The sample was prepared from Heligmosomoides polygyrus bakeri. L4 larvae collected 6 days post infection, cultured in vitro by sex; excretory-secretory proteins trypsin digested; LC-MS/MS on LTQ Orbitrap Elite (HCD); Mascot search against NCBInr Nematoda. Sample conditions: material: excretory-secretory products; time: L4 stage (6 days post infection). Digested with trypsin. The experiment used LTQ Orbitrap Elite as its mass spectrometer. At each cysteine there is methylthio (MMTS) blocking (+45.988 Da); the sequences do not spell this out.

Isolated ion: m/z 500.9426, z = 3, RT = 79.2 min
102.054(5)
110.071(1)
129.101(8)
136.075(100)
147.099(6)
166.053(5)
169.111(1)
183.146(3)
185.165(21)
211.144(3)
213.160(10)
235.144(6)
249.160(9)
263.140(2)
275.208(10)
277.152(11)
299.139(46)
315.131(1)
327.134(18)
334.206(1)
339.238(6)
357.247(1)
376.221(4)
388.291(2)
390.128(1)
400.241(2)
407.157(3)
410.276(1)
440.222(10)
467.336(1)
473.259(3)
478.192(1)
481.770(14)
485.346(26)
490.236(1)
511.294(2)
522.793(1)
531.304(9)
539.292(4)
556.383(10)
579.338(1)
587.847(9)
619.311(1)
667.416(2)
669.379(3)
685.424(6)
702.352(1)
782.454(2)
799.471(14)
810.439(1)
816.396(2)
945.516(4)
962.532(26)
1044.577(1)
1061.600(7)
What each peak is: {"102.054": "imm(E)", "129.101": "y1-H2O", "136.075": "imm(Y)", "185.165": "int LV-CO", "211.144": "int PI", "213.160": "int LV", "235.144": "int VY-CO", "263.140": "int VY", "275.208": "y2", "299.139": "a2", "315.131": "int NEA", "327.134": "b2", "339.238": "int PIK", "388.291": "y3", "400.241": "y7 2+", "407.157": "int YNE", "410.276": "int APIK", "440.222": "b3", "467.336": "y4-H2O", "473.259": "y8-NH3 2+", "478.192": "int YNEA", "481.770": "y8 2+", "485.346": "y4", "511.294": "a4", "522.793": "y9-NH3 2+", "531.304": "y9 2+", "539.292": "b4", "556.383": "y5", "579.338": "y10-NH3 2+", "587.847": "y10 2+", "667.416": "y6-H2O", "669.379": "y11 2+", "685.424": "y6", "702.352": "b5", "799.471": "y7", "816.396": "b6", "962.532": "y8", "1044.577": "y9-NH3", "1061.600": "y9"}
Match: YYLVYNEAPIKK
Match confidence: confident
Close rivals: none close
Calculated monoisotopic mass: 1499.8024 Da
Bonds covered: 10 of 11
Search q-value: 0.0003
Source protein: SGNH domain-containing protein (HPBE_LOCUS4398, A0A3P7WJ20)
Residues: 228-239
Precursor neutral mass: 1499.806 Da